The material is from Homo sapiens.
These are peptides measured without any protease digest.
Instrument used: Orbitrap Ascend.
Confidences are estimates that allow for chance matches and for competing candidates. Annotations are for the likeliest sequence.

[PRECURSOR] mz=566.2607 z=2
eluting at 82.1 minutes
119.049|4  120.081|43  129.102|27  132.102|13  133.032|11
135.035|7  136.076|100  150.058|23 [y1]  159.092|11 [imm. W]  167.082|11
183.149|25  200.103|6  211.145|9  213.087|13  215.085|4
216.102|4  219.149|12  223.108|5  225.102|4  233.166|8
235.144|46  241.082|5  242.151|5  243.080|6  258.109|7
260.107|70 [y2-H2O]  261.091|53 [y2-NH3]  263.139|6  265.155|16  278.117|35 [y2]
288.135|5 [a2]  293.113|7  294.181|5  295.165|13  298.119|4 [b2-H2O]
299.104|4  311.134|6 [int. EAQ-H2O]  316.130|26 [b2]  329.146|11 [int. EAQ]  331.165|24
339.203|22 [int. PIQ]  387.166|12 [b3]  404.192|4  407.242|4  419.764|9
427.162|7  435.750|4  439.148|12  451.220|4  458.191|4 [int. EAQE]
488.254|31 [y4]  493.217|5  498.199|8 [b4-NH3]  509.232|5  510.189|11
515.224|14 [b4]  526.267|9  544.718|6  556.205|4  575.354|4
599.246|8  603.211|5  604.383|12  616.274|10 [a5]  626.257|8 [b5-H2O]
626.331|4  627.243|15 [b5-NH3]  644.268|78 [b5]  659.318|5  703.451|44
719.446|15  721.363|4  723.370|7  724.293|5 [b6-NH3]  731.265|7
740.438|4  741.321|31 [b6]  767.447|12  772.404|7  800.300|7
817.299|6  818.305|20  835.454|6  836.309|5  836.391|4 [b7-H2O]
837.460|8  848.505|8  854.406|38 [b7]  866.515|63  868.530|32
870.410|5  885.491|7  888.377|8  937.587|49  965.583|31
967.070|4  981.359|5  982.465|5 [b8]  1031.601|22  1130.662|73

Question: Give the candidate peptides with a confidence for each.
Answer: WEAQEPIQM (prob. 0.99)

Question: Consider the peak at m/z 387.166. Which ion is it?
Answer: m/z 387.166 is b3: the first 3 residues (WEA), charge 1+.

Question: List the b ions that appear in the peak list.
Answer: b2, b3, b4, b5, b6, b7 and b8.